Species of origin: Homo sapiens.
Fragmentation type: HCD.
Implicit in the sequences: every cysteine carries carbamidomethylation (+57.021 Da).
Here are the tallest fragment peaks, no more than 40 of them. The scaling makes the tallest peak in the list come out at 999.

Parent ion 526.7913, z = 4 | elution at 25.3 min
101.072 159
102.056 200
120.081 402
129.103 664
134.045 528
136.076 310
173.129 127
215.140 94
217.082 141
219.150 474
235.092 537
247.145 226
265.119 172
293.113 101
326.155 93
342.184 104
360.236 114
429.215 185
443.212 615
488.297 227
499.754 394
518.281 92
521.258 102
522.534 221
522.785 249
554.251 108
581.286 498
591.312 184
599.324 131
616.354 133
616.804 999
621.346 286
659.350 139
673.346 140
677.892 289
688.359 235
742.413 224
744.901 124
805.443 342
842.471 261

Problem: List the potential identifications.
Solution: KYESLELCRPVLQQGRK (99%)

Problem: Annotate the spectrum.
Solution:
y1-H2O: 129.103
b9-H2O^2+: 581.286
imm. Y: 136.076
y11^2+: 677.892
y10^2+: 621.346
y14^2+: 842.471
p-NH3^4+ 13C: 522.785
b11^2+: 688.359
y4: 488.297
y12^2+: 742.413
p-NH3^4+: 522.534
imm. E: 102.056
imm. Q: 101.072
y16^3+: 659.350
y5: 616.354
y5-NH3: 599.324
b12^2+: 744.901
y3: 360.236

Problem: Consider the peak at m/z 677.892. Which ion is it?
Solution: That peak, m/z 677.892, is y11^2+: the last 11 residues (LCRPVLQQGRK), charge 2+.

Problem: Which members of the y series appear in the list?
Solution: y3, y4, y5, y10, y11, y12, y14 and y16.

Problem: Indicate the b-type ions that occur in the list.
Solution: b11 and b12.

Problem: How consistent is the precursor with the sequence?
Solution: Theory gives m/z 526.7887; the error is then +4.8 ppm.